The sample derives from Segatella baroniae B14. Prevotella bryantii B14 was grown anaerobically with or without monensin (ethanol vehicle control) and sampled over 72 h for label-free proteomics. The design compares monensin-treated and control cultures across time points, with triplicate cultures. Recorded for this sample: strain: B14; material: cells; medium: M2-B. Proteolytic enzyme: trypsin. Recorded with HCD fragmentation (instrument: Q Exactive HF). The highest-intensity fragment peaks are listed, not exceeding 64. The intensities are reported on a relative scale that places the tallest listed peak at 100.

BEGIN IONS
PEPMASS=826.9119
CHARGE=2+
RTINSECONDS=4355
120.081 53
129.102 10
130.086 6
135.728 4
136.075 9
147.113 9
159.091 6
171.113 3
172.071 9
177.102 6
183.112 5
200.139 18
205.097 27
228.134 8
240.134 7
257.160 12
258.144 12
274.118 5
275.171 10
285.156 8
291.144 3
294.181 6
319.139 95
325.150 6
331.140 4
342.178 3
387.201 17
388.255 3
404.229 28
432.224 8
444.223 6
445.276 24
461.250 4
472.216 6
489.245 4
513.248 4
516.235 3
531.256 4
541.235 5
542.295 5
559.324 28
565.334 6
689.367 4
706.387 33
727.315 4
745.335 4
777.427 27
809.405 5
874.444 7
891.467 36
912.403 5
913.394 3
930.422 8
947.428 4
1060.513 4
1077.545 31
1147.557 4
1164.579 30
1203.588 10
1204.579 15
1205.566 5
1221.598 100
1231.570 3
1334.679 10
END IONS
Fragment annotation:
147.113 y1
275.171 y2
388.255 y3
445.276 y4
559.324 y5
706.387 y6
777.427 y7
891.467 y8
1077.545 y9
1164.579 y10
1221.598 y11
1334.679 y12
205.097 b2
319.139 b3
432.224 b4
489.245 b5
947.428 b9
129.102 y1-H2O
130.086 y1-NH3
257.160 y2-H2O
258.144 y2-NH3
542.295 y5-NH3
689.367 y6-NH3
874.444 y8-NH3
1060.513 y9-NH3
1147.557 y10-NH3
1203.588 y11-H2O
1204.579 y11-NH3
472.216 b5-NH3
745.335 b7-NH3
177.102 a2
291.144 a3
404.229 a4
461.250 a5
171.113 int. IG
172.071 int. GN
200.139 int. NI-CO
228.134 int. NI
274.118 int. SW
285.156 int. GNI
331.140 int. GSW
342.178 int. GNIG
444.223 int. IGSW
120.081 imm(F)
159.091 imm(W)
Sequences that fit:
#1 FGNIGSWNAFNGLQK 0.99
Calculated monoisotopic mass: 1651.8107 Da
Error: -0.9 ppm
Share of listed intensity explained: 87%
Species: Segatella baroniae